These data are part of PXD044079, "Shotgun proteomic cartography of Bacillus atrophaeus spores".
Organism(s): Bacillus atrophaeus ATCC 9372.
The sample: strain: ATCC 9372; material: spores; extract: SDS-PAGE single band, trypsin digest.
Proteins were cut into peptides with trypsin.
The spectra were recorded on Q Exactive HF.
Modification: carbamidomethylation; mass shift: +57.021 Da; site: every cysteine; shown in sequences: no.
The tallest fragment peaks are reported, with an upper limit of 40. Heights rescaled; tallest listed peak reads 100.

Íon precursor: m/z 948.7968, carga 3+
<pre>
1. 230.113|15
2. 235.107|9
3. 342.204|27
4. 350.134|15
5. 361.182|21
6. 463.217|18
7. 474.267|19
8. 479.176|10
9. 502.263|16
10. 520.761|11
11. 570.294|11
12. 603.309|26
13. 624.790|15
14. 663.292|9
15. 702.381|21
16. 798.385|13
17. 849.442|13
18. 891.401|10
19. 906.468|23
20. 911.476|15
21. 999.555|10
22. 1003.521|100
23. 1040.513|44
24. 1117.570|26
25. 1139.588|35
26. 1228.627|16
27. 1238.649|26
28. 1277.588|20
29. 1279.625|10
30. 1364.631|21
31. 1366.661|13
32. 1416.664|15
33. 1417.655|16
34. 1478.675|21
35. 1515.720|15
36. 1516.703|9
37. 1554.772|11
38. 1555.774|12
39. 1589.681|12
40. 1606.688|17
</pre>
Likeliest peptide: GGHGLQTFLEVVQNSCNPGFVELGER
Conf.: almost certain, 99%
Modified residues: only the fixed ones | Molecular formula: C123H190N36O40S | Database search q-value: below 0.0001 | Source protein: serine-type D-Ala-D-Ala carboxypeptidase (BATR1942_05375, A0ABM5LW03) | Residues: 336-361 | Taxon: Bacillus atrophaeus | Stretches of unproven order: G1-F8, G24-R26
Fragment ions:
y9 1003.52
b10 1040.51
b11 1139.59
int. LEV 342.20
y10 1117.57
y5 603.31
b12 1238.65
y8 906.47
y13 1478.68
y6 702.38
y12 1364.63
y3 361.18
y11 1277.59
y4 474.27
y9^2 502.26
int. QT 230.11
b9 911.48
b8 798.39
y7 849.44
y14-NH3 1589.68
b11^2 570.29
b10^2 520.76